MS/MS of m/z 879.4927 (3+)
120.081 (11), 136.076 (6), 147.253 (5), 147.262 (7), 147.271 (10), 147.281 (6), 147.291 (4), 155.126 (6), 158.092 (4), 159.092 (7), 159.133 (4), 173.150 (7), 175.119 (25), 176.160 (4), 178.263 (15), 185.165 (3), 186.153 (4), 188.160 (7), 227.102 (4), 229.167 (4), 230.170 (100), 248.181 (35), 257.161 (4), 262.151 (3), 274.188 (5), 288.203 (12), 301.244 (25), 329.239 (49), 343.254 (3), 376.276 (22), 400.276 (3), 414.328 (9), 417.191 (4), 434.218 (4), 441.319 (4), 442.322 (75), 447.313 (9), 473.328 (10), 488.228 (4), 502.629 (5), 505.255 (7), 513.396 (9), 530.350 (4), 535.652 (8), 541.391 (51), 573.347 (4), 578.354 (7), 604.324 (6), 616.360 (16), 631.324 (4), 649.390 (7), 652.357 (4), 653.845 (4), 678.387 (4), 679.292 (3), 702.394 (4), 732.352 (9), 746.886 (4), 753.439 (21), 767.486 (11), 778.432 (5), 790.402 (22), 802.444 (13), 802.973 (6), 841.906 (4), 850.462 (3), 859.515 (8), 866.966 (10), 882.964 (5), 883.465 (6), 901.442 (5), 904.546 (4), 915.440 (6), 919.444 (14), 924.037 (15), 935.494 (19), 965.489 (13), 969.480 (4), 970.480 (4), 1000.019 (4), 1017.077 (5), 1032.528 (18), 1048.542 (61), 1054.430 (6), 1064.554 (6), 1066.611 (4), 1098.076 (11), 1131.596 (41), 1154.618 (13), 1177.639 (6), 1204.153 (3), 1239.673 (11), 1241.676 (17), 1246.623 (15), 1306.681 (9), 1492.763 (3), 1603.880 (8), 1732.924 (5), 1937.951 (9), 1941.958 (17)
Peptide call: (tmt)-VLVPEHEK(tmt)DVLEWVAC(cam)VR (0.99)
Chemical formula: C114[13C]8H196N28[15N]2O32S | Calculated mass: 2635.4562 Da | Bond coverage: 17 of 17 | Residues whose order the peaks leave open: none
Marked peaks:
m/z 158.092: y1-NH3
m/z 159.092: imm. W
m/z 175.119: y1
m/z 227.102: internal PE
m/z 230.170: intact tag
m/z 257.161: y2-NH3
m/z 274.188: y2
m/z 301.244: a1
m/z 329.239: b1
m/z 414.328: a2
m/z 417.191: y3-NH3
m/z 434.218: y3
m/z 442.322: b2
m/z 488.228: y4-NH3
m/z 505.255: y4
m/z 513.396: a3
m/z 541.391: b3
m/z 604.324: y5
m/z 753.439: b9 2+
m/z 767.486: b5
m/z 790.402: y6
m/z 802.444: y11 2+
m/z 802.973: b10 2+
m/z 850.462: internal PEHEK(tmt)
m/z 859.515: b11 2+
m/z 866.966: y12 2+
m/z 901.442: y7-H2O
m/z 904.546: b6
m/z 919.444: y7
m/z 924.037: b12 2+
m/z 935.494: y13 2+
m/z 965.489: internal PEHEK(tmt)D
m/z 1000.019: y14 2+
m/z 1017.077: b13 2+
m/z 1032.528: y8
m/z 1048.542: y15 2+
m/z 1066.611: b14 2+
m/z 1098.076: y16 2+
m/z 1131.596: y9
m/z 1154.618: y17 2+
m/z 1246.623: y10
m/z 1603.880: y11
m/z 1732.924: y12

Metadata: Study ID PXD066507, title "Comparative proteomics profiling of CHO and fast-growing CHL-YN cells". This one is from Cricetulus griseus. Recorded for this sample: tmt channels: CHO-K1-IgG cells, CHL-YN-IgG cells, lung tissue (triplicates); fraction: 12. The digest was prepared with trypsin. MS2 spectra: HCD, acquired on Orbitrap Fusion Lumos.